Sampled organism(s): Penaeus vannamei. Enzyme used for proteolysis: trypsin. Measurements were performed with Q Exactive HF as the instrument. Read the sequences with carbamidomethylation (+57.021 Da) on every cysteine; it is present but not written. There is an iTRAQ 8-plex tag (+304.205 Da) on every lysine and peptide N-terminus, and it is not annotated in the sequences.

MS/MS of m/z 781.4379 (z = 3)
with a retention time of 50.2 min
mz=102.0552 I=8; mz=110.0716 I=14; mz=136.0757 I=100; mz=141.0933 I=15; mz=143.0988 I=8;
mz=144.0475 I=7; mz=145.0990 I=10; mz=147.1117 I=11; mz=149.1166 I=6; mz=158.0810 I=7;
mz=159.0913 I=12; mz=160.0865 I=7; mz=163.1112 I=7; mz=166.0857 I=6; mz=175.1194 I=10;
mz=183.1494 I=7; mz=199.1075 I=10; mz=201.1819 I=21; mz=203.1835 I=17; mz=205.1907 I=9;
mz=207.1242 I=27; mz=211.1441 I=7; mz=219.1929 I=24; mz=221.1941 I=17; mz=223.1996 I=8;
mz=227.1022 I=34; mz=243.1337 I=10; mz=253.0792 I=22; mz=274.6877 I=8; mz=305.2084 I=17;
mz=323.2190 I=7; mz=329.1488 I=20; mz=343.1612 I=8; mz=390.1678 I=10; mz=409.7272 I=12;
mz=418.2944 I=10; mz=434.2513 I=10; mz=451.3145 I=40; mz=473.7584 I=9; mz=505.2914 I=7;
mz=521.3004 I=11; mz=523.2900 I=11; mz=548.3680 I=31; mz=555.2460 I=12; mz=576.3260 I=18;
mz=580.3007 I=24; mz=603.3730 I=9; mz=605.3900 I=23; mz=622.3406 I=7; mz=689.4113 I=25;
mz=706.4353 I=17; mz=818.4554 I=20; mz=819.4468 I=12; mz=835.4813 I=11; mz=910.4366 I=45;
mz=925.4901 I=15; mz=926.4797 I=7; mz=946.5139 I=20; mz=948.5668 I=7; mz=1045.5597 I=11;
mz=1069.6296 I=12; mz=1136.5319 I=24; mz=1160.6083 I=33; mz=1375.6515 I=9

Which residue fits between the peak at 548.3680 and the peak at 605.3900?
The difference is 57.0220, which corresponds to glycine (G), residue mass 57.0215.

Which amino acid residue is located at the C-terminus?
Lysine (K).

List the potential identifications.
#1 EAALEQVDYALETGPK - 90%

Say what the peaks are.
102.0552 = Imm-E | 136.0757 = Imm-Y | 274.6877 = y2++ | 343.1612 = QVD internal | 409.7272 = y5-NH3++ | 434.2513 = b1 | 451.3145 = y1 | 505.2914 = b2 | 548.3680 = y2 | 576.3260 = b3 | 605.3900 = y3 | 689.4113 = b4 | 706.4353 = y4 | 818.4554 = b5 | 835.4813 = y5 | 946.5139 = b6 | 948.5668 = y6 | 1160.6083 = b8

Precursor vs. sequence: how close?
From the calculated m/z, 781.4282, an error of +12.5 ppm follows.

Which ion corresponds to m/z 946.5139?
It is b6 at m/z 946.5139: the first 6 residues (EAALEQ), charge 1+.

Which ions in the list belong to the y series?
y1, y2, y3, y4, y5 and y6.

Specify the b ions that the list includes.
b1, b2, b3, b4, b5, b6 and b8.